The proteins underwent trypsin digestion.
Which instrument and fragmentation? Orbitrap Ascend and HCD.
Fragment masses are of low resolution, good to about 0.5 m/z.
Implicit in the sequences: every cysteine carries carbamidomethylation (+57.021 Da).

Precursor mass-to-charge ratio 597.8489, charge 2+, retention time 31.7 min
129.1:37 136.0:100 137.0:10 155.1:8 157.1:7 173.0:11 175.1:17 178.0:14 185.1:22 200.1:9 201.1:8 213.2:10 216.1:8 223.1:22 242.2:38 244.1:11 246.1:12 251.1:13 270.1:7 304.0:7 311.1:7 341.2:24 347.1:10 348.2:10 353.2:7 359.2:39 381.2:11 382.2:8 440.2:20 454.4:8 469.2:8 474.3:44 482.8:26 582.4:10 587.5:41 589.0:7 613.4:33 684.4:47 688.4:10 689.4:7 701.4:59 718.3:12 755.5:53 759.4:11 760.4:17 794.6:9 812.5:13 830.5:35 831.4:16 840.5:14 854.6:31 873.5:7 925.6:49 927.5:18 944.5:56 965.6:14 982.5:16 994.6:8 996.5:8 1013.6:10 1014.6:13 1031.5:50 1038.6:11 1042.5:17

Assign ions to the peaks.
755.5 [y8], 684.4 [y7], 613.4 [y6], 854.6 [y9], 341.2 [b3], 440.2 [b4], 927.5 [b10], 982.5 [y10], 965.6 [y10-NH3], 582.4 [b6], 213.2 [b2], 469.2 [y4], 155.1 [y1], 589.0 [parent-H2O(2+)]

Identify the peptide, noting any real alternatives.
VIQVAAGSSNLK[+8.0142] - almost certain, 99%